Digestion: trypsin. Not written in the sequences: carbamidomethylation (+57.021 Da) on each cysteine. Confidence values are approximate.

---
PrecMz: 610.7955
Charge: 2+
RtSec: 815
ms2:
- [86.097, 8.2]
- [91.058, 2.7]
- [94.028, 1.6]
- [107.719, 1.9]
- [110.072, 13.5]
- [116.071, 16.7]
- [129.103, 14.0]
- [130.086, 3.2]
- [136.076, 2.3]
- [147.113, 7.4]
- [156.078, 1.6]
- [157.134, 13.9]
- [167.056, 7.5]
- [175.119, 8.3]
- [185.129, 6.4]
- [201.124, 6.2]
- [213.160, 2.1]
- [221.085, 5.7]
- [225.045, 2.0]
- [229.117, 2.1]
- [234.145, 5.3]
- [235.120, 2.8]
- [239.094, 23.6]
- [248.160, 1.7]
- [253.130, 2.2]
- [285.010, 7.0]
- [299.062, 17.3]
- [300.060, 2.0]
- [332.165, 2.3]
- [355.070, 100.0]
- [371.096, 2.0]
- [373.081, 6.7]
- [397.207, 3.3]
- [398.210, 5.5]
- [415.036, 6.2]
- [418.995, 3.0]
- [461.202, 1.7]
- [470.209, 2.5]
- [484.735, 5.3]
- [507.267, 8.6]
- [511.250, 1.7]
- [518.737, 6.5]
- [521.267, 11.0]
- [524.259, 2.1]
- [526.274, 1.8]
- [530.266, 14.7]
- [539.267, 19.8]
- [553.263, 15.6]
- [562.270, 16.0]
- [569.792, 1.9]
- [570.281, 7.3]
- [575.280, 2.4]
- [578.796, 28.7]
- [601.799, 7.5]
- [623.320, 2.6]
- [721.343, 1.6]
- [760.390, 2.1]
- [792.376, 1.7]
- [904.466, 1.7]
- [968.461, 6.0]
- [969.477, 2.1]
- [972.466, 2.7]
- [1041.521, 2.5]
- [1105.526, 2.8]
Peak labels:
116.071,y1
253.130,y2
524.259,y4
623.320,y5
760.390,y6
518.737,y8^2
575.280,y9^2
185.129,b2
332.165,b3
461.202,b4
968.461,b8
484.735,b8^2
1105.526,b9
553.263,b9^2
235.120,y2-H2O
972.466,y8-CH4SO
397.207,b4-CH4SO
904.466,b8-CH4SO
1041.521,b9-CH4SO
157.134,a2
578.796,p-CH4SO^2
601.799,p-H2O^2
86.097,L/I immonium
110.072,H immonium
Candidates, best first: {"AIM[+15.9949]EHVRDHP": "99%"}
Mods: oxidation on M3
Monoisotopic mass: 1219.5768 Da
Precursor error: -0.3 ppm
Cleavages seen: 8 of 9
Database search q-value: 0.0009
From protein: Carboxypeptidase A2 (CPA2, P48052)
Location: 409-418
Organism: Homo sapiens
Peptide ends: one end was not made by the enzyme